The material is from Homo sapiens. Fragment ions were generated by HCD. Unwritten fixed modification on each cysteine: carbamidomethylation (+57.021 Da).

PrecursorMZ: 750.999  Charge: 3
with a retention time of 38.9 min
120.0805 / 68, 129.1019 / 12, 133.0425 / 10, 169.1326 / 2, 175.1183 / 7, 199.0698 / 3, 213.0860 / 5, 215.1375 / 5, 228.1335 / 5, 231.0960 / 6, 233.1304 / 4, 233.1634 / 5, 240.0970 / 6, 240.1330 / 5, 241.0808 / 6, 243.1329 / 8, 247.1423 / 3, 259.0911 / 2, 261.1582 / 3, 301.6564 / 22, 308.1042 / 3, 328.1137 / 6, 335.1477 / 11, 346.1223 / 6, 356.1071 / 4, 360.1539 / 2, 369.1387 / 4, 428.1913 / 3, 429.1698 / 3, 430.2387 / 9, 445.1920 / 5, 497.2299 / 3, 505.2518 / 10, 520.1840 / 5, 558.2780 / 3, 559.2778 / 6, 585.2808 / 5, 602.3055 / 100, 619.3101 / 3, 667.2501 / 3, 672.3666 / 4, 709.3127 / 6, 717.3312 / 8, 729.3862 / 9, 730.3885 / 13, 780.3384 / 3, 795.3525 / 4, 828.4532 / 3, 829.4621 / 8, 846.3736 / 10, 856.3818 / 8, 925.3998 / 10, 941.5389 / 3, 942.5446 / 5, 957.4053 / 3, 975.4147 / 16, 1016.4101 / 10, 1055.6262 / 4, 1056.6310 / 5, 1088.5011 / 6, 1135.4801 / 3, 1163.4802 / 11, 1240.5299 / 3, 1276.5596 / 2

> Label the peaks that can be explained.
imm. F = 120.0805 | imm. C(cam) = 133.0425 | y1 = 175.1183 | internal-PD = 213.0860 | internal-LE-CO = 215.1375 | internal-EE-CO = 231.0960 | internal-FL-CO = 233.1634 | b2 = 240.0970 | internal-EE-H2O = 241.0808 | internal-LE = 243.1329 | internal-EE = 259.0911 | internal-FL = 261.1582 | y5²⁺ = 301.6564 | internal-FC = 308.1042 | y2 = 335.1477 | internal-PDF = 360.1539 | b3 = 369.1387 | internal-PGIC = 428.1913 | b4 = 497.2299 | y4 = 505.2518 | internal-PDFC = 520.1840 | y5-NH3 = 585.2808 | y5 = 602.3055 | internal-PDFCF = 667.2501 | b6 = 709.3127 | y6 = 717.3312 | internal-PDFCFL = 780.3384 | y7 = 846.3736 | b7 = 856.3818 | y8-H2O = 957.4053 | y8 = 975.4147 | b8 = 1016.4101 | y9 = 1088.5011 | a9 = 1135.4801 | b9 = 1163.4802 | b10 = 1276.5596

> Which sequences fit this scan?
[Gln->pyro-Glu]-QQEKPDFCFLEEDPGICR
Assignment confidence: 99%
Not ruled out: none close
Further peaks fit a co-eluting peptide: DTEVLLVGLEPGTR, 2+, precursor 749.91. Ions: b3 = 346.1223 | y4 = 430.2387 | b4 = 445.1920 | b5 = 558.2780 | y5 = 559.2778 | y6 = 672.3666 | y7 = 729.3862 | y8 = 828.4532 | y9 = 941.5389